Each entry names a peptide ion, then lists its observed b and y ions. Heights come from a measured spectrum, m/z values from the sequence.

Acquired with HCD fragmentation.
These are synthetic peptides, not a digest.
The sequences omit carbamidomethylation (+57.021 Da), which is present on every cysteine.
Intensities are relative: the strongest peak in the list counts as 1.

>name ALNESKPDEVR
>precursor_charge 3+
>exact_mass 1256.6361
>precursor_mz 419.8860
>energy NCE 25
#mass, Relative, Ion
175.12, 0.024, y1
185.13, 0.143, b2
274.19, 0.060, y2
299.17, 0.016, b3
308.16, 0.029, y5++
372.21, 0.010, y6++
403.23, 0.023, y3
415.72, 0.131, y7++
480.24, 0.086, y8++
518.26, 0.010, y4
537.26, 1.000, y9++
593.81, 0.123, y10++
615.31, 0.307, y5
743.40, 0.026, y6
830.44, 0.083, y7
END

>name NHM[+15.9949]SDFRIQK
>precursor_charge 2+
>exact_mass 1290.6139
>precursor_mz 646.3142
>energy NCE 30
#mass, Relative, Ion
147.11, 0.927, y1
252.11, 1.000, b2
573.26, 0.189, b9++
589.29, 0.686, y9++
691.42, 0.529, y5
893.48, 0.722, y7
904.37, 0.134, b7
1040.52, 0.640, y8
END

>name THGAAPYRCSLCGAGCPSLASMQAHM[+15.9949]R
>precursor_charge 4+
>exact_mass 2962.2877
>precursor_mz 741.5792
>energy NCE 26
#mass, Relative, Ion
175.12, 0.156, y1
239.11, 1.000, b2
296.14, 0.120, b3
322.15, 0.094, y2
367.17, 0.121, b4
395.18, 0.062, y6++
438.21, 0.228, b5
438.69, 0.150, y7++
459.21, 0.151, y3
474.21, 0.078, y8++
530.25, 0.149, y4
622.80, 0.325, y11++
658.31, 0.271, y5
687.81, 0.088, b12++
716.32, 0.169, b13++
751.84, 0.175, b14++
780.35, 0.169, b15++
789.35, 0.187, y6
795.35, 0.085, y15++
842.70, 0.072, y22+++
860.36, 0.355, b16++
876.38, 0.322, y7
909.07, 0.125, y25+++
947.42, 0.387, y8
952.40, 0.158, b18++
1060.50, 0.068, y9
1244.59, 0.154, y11
END

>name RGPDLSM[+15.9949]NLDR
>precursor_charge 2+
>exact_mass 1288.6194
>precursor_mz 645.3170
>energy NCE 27
#mass, Relative, Ion
175.12, 0.817, y1
426.21, 1.000, b4
444.21, 0.020, b8++
539.29, 0.058, b5
558.26, 0.027, b10++
626.33, 0.034, b6
751.34, 0.031, y6
773.36, 0.031, b7
864.42, 0.567, y7
887.40, 0.043, b8
1115.52, 0.433, b10
1133.53, 0.114, y10
END

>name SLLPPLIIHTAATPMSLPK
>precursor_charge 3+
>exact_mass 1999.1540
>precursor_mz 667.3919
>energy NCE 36
#mass, Relative, Ion
147.11, 0.132, y1
201.12, 0.878, b2
244.17, 1.000, y2
314.21, 0.069, b3
336.69, 0.032, y6++
357.25, 0.079, y3
444.28, 0.059, y4
577.31, 0.064, y11++
633.85, 0.012, y12++
672.37, 0.234, y6
690.39, 0.029, y13++
746.93, 0.015, y14++
773.42, 0.077, y7
795.46, 0.087, y15++
822.46, 0.011, b16++
843.98, 0.172, y16++
900.53, 0.055, y17++
915.50, 0.144, y9
1016.54, 0.210, y10
1153.60, 0.136, y11
1266.69, 0.062, y12
1379.77, 0.016, y13
1492.86, 0.009, y14
1556.89, 0.008, b15
1589.91, 0.020, y15
END

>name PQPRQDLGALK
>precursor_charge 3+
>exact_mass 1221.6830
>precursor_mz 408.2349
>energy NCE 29
#mass, Relative, Ion
147.11, 0.322, y1
226.12, 0.292, b2
240.14, 0.004, b4++
260.20, 0.124, y2
304.17, 0.003, b5++
331.23, 0.028, y3
361.68, 0.053, b6++
388.26, 0.066, y4
418.22, 0.024, b7++
446.74, 0.083, b8++
450.77, 0.014, y8++
479.27, 0.004, b4
482.25, 0.053, b9++
499.29, 1.000, y9++
501.34, 0.101, y5
538.80, 0.004, b10++
563.32, 0.172, y10++
616.37, 0.016, y6
722.36, 0.026, b6
744.43, 0.013, y7
835.44, 0.006, b7
892.46, 0.055, b8
900.53, 0.004, y8
963.50, 0.113, b9
END

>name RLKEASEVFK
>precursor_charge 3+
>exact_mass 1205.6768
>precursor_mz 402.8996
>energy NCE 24
#mass, Relative, Ion
147.11, 0.659, y1
199.65, 0.031, b3++
264.17, 0.648, b4++
270.19, 0.362, b2
294.18, 0.464, y2
299.69, 0.698, b5++
305.17, 0.147, y5++
340.68, 0.087, y6++
343.20, 0.117, b6++
393.25, 0.448, y3
398.29, 0.745, b3
407.72, 0.427, b7++
457.26, 0.673, b8++
469.25, 0.031, y8++
522.29, 0.442, y4
525.80, 0.025, y9++
527.33, 0.230, b4
530.79, 0.397, b9++
598.37, 0.137, b5
609.32, 1.000, y5
680.36, 0.697, y6
685.40, 0.031, b6
809.40, 0.170, y7
814.44, 0.141, b7
913.51, 0.194, b8
END

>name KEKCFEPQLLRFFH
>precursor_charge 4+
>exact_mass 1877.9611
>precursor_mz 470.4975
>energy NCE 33
#mass, Relative, Ion
156.08, 0.992, y1
258.14, 0.048, b2
273.64, 0.020, b4++
303.15, 0.078, y2
303.66, 0.009, y4++
347.17, 0.026, b5++
353.20, 0.289, y8+++
360.20, 0.046, y5++
386.24, 0.028, b3
411.69, 0.070, b6++
416.75, 0.089, y6++
450.21, 0.046, y3
460.22, 0.027, b7++
477.26, 0.022, b11+++
480.77, 0.143, y7++
498.58, 0.009, y11+++
524.25, 0.015, b8++
529.30, 1.000, y8++
541.28, 0.048, y12+++
546.27, 0.015, b4
584.30, 0.038, y13+++
593.82, 0.034, y9++
606.31, 0.062, y4
667.36, 0.022, y10++
693.34, 0.015, b5
715.38, 0.008, b11++
719.40, 0.104, y5
747.37, 0.031, y11++
788.92, 0.008, b12++
822.38, 0.020, b6
832.48, 0.166, y6
960.54, 0.072, y7
1057.59, 0.032, y8
END

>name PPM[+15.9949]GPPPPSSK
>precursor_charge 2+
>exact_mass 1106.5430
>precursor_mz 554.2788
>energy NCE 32
#mass, Relative, Ion
147.11, 0.615, y1
195.11, 0.147, b2
234.14, 0.313, y2
418.23, 0.208, y4
496.22, 0.230, b5
505.75, 1.000, y10++
515.28, 0.343, y5
593.28, 0.139, b6
612.34, 0.235, y6
709.39, 0.259, y7
766.41, 0.433, y8
874.41, 0.209, b9
END

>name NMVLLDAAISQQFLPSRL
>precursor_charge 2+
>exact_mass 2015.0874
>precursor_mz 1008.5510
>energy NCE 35
#mass, Relative, Ion
246.09, 0.716, b2
288.20, 0.045, y2
345.16, 0.979, b3
375.24, 0.043, y3
458.24, 0.163, b4
472.29, 1.000, y4
571.33, 0.031, b5
585.37, 0.178, y5
686.35, 0.036, b6
732.44, 0.114, y6
757.39, 0.038, b7
828.43, 0.059, b8
860.50, 0.091, y7
941.51, 0.014, b9
988.56, 0.105, y8
1075.59, 0.486, y9
1188.67, 0.256, y10
1259.71, 0.256, y11
1330.75, 0.316, y12
1445.77, 0.363, y13
1558.86, 0.249, y14
1671.94, 0.178, y15
1771.01, 0.019, y16
END

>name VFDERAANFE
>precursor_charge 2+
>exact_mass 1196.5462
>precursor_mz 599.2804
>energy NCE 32
#mass, Relative, Ion
148.06, 0.204, y1
247.14, 0.121, b2
295.13, 0.273, y2
362.17, 0.029, b3
395.20, 0.009, b7++
409.17, 0.014, y3
452.22, 0.019, b8++
476.21, 0.012, y8++
525.75, 0.021, b9++
551.25, 0.008, y5
647.31, 0.065, b5
707.35, 0.082, y6
718.35, 0.041, b6
789.39, 0.169, b7
836.39, 0.281, y7
903.43, 0.822, b8
951.42, 1.000, y8
1050.50, 0.108, b9
1098.49, 0.376, y9
END